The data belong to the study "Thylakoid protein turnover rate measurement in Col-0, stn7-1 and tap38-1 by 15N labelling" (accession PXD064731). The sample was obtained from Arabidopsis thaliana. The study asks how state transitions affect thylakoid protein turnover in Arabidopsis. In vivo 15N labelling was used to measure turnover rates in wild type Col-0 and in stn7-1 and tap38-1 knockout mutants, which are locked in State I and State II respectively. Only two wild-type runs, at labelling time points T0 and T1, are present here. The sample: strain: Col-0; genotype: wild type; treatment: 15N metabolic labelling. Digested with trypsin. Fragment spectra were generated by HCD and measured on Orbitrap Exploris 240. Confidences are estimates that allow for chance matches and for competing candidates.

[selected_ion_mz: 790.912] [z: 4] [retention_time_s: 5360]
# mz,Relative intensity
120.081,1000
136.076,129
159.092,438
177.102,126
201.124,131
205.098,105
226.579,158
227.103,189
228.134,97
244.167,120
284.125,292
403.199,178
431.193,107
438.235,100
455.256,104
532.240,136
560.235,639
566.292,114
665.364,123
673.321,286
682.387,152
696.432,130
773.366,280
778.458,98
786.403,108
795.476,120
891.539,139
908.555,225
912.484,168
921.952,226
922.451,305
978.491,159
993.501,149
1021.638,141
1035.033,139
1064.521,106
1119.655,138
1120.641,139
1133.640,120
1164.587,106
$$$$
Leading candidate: LGLTDFFQAVILGSEC(cam)EFPKPHPGPYLK [about even]
Precursor neutral mass: 3159.619 Da
Explained peaks: {"1133.64": "y10", "921.95": "y16++", "978.49": "y17++", "1035.03": "y18++", "922.45": "b8", "993.50": "b9", "786.40": "p-H2O++++", "120.08": "immonium F", "136.08": "immonium Y"}